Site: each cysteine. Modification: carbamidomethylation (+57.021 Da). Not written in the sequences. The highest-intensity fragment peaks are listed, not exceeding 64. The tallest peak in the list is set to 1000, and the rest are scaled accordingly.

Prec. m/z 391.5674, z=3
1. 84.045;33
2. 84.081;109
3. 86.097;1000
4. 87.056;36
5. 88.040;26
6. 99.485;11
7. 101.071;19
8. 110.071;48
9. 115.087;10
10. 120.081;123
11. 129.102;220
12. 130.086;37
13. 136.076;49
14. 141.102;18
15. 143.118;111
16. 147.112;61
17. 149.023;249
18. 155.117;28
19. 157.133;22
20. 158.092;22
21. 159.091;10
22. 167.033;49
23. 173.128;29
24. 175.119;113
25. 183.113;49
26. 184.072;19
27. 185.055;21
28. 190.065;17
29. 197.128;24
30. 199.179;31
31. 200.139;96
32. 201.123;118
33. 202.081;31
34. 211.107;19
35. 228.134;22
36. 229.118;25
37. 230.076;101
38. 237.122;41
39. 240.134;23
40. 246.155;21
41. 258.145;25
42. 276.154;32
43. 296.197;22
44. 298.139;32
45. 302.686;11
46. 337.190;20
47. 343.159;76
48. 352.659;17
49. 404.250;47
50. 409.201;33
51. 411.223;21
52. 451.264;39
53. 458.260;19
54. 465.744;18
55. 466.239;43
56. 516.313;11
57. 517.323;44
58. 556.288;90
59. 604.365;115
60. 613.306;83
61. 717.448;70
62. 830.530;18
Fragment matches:
* 84.045 = imm. E-H2O
* 84.081 = imm. K-NH3
* 86.097 = imm. L/I
* 87.056 = imm. N
* 88.040 = imm. D
* 129.102 = y1-H2O
* 130.086 = y1-NH3
* 147.112 = y1
* 173.128 = IS-CO internal
* 183.113 = IS-H2O internal
* 200.139 = a2
* 201.123 = IS internal
* 202.081 = ND-CO internal
* 211.107 = b2-NH3
* 228.134 = b2
* 229.118 = DI internal
* 230.076 = ND internal
* 258.145 = y2-H2O
* 276.154 = y2
* 302.686 = y5^2
* 343.159 = b3
* 404.250 = y3
* 458.260 = SIKE internal
* 604.365 = y5
* 717.448 = y6
* 830.530 = y7
Leading candidate: LNDIISIKEK
Conf.: confident
Mods: none | Formula: C52H93N13O17 | Monoisotopic mass: 1171.6812 Da | Precursor mass error: -0.7 ppm | Explained intensity: 61% | Bonds covered: 7 of 9 | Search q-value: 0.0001 | Protein: Small ribosomal subunit protein uS4c (rps4, A0T0H2) | Residues: 135-144

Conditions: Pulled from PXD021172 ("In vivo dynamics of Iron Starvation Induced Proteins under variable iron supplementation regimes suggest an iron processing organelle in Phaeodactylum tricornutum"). Organism(s): Phaeodactylum tricornutum. Experimental condition: material: cells. Cleaved with trypsin. The instrument in this experiment was Q Exactive Plus.